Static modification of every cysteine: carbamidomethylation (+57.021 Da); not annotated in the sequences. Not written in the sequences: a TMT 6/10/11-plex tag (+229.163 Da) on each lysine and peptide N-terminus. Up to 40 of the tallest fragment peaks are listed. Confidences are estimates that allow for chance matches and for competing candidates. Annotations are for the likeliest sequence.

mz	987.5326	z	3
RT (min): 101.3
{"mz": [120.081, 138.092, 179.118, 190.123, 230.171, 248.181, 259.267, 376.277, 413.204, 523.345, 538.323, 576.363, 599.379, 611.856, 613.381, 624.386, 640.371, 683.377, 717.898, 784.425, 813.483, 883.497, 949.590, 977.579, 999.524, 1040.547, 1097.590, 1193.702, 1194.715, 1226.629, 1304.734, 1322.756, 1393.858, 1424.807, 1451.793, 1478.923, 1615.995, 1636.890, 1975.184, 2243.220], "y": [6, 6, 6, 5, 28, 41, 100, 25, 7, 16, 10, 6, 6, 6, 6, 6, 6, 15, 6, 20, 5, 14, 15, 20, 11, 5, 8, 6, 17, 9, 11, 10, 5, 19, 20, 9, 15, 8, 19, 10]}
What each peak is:
376.277 y1 +K
523.345 y2 +F
683.377 y3 +C
784.425 y4 +T
883.497 y5 +V
1097.590 y7 +VD
1226.629 y8 +E
977.579 b6
1322.756 b9 +PFT
1451.793 b10 +E
813.483 b5-17
1304.734 b9-18
949.590 a6
413.204 internal EPSV
120.081 imm F
230.171 whole tag
Peptide: LRPSFFPFTEPSVEVDVTCFK
Match confidence: 90%
Formula: C133[13C]8H212N28[15N]2O37S | Calculated monoisotopic mass: 2959.5559 Da | Precursor error: +6.8 ppm | Share of listed intensity explained: 41% | Bond coverage: 10 of 20 | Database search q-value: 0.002 | Organism: Bacillus subtilis | Measured neutral mass: 2959.576 Da

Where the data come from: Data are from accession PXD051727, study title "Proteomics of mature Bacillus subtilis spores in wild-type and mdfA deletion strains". Taxon: Bacillus subtilis PY79. Proteins were digested with trypsin. Instrument of acquisition: Orbitrap Fusion.